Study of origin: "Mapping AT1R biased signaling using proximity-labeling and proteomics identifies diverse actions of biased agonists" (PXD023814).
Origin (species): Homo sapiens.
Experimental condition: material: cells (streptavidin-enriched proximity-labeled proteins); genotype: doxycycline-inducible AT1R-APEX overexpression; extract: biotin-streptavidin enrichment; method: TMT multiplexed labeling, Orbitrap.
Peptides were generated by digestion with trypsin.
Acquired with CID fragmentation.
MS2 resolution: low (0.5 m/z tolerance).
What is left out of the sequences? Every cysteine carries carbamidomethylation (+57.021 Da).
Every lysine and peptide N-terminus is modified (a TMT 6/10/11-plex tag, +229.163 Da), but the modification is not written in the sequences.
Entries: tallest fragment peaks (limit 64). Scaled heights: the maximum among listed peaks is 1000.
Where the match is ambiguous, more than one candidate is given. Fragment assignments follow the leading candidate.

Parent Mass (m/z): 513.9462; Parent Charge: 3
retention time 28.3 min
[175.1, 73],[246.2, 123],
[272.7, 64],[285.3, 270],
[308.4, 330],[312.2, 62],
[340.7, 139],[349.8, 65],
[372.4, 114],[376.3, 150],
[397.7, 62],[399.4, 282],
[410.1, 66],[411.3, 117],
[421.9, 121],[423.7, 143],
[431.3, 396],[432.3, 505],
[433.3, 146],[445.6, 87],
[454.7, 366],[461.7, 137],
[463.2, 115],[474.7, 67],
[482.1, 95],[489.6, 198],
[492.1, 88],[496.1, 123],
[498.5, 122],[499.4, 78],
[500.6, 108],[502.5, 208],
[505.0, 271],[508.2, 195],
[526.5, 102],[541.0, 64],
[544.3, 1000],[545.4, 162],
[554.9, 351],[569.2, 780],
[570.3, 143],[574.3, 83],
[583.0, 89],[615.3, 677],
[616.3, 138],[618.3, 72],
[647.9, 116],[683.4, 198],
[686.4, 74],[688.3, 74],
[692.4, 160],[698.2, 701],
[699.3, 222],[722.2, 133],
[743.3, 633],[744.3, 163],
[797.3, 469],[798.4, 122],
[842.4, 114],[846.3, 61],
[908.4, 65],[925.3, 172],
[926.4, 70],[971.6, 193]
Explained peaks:
  175.1 y1 +R
  246.2 y2 +A
  432.3 y3 +W
  569.2 y4 +H
  285.3 y4(2+)
  698.2 y5 +E
  349.8 y5(2+)
  797.3 y6 +V
  399.4 y6(2+)
  925.3 y7 +Q
  463.2 y7(2+)
  431.3 b2 +SN
  544.3 b3 +L
  272.7 b3(2+)
  615.3 b4 +A
  308.4 b4(2+)
  743.3 b5 +Q
  372.4 b5(2+)
  842.4 b6 +V
  421.9 b6(2+)
  971.6 b7 +E
  554.9 b8(2+) +H
  647.9 b9(2+) +W
  683.4 b10(2+) +A
  908.4 y7-NH3
  508.2 p-H2O(3+)
  433.3 y3 M+1
  545.4 b3 M+1
  570.3 y4 M+1
  616.3 b4 M+1
  699.3 y5 M+1
  744.3 b5 M+1
  798.4 y6 M+1
  926.4 y7 M+1
First choice: SNLAQVEHWAR
Confidence in the match: secure
Close rivals: none close
Modified residues: only the fixed ones
Elemental formula: C65[13C]4H107N20[15N]O19
Calculated mass: 1538.8157 Da
Precursor mass error: +0.7 ppm
Backbone bonds with an ion: 9 of 10
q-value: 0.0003
Protein match: Pleckstrin homology domain-containing family A member 7 (PLEKHA7, Q6IQ23)
Position in protein: 430-440
Species: Homo sapiens
Observed mass: 1538.817 Da